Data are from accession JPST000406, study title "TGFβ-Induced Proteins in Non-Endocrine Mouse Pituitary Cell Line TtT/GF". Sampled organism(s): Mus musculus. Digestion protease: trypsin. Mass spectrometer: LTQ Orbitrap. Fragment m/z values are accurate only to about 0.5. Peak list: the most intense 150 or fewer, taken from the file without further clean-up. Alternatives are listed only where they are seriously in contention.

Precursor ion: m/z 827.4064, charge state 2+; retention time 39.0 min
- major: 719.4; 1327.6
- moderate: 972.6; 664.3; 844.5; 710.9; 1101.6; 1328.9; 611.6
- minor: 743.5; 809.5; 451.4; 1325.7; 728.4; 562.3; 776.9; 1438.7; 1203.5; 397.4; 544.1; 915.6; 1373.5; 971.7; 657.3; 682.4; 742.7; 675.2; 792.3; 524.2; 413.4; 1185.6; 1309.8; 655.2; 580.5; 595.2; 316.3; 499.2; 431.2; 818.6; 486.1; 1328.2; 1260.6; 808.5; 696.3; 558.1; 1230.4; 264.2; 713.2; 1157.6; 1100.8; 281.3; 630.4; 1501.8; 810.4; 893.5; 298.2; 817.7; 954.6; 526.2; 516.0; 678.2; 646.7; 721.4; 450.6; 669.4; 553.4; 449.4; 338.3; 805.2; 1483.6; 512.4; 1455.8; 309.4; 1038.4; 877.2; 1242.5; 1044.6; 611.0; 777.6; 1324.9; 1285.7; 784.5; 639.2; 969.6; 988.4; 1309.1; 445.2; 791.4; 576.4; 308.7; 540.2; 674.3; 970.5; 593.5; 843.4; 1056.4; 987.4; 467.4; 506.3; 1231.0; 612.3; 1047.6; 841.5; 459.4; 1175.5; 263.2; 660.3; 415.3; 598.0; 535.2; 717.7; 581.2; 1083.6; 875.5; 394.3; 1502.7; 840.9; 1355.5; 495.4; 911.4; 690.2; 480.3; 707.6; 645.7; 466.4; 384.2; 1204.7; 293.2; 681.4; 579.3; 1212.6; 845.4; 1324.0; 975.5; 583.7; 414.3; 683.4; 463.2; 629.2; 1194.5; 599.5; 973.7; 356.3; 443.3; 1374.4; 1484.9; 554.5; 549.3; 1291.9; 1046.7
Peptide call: TPQPEEGATYEGIQK[Label:13C(6)], confident
PTMs: a heavy SILAC label on K15; Molecular formula: C65[13C]6H110N18O27; Monoisotopic mass: 1652.7989 Da; Precursor error: -0.4 ppm; Explained intensity: 54%; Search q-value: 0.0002; Species: Mus musculus; Order not shown by the fragments: T1-Q3, P4-E5
Explained peaks: 264.2 is y_2-NH3, 281.3 is y_2, 451.4 is y_4, 553.4 is b_5, 554.5 is b_5 iso1, 580.5 is y_5, 664.3 is b_6-H2O or y_12²⁺, 682.4 is b_6, 683.4 is b_6 iso1, 719.4 is y_13-H2O²⁺, 721.4 is b_7-H2O, 743.5 is y_6, 792.3 is b_8-H2O, 810.4 is b_8, 818.6 is precursor-H2O²⁺, 844.5 is y_7, 845.4 is y_7 iso1, 893.5 is b_9-H2O, 915.6 is y_8, 954.6 is y_9-H2O, 972.6 is y_9, 973.7 is y_9 iso1, 1101.6 is y_10, 1185.6 is b_11-H2O, 1203.5 is b_11, 1260.6 is b_12, 1309.8 is y_12-H2O, 1327.6 is y_12, 1438.7 is y_13-NH3, 1501.8 is b_14, 1502.7 is b_14 iso1